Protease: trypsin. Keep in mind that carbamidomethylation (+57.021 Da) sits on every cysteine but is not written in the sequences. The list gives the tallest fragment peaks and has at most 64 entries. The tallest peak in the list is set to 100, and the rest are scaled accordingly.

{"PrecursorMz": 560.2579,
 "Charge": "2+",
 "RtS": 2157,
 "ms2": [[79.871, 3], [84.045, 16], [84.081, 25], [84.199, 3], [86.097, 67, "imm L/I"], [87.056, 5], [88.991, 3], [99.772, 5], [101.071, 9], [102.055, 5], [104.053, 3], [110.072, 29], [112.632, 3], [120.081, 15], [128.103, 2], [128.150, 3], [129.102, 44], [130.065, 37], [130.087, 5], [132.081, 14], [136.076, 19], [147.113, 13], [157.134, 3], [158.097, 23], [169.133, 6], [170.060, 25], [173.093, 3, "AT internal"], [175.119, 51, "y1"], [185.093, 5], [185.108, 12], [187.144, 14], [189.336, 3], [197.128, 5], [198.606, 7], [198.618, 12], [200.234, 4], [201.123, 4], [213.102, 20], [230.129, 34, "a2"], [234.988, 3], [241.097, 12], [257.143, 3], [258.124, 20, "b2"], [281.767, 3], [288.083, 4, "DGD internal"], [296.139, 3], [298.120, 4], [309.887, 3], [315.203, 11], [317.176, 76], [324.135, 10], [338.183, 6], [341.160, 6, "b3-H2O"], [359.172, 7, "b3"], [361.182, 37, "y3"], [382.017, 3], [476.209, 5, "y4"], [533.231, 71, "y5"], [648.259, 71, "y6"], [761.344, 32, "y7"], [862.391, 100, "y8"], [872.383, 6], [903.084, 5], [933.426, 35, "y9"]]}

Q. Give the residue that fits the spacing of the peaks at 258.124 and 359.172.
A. The match is threonine (T): gap 101.048, residue mass 101.048.

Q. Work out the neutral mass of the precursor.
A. It is 1118.501 Da, since (m/z − 1.00728) × 2 gives that value.

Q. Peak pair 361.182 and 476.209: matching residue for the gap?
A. That is a gap of 115.027, so it matches aspartate (D) (residue mass 115.027).

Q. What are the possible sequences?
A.
#1 WATIDGDADR (confident, 99%)

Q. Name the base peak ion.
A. Peak at m/z 862.391, assigned y8: the last 8 residues (TIDGDADR), charge 1+.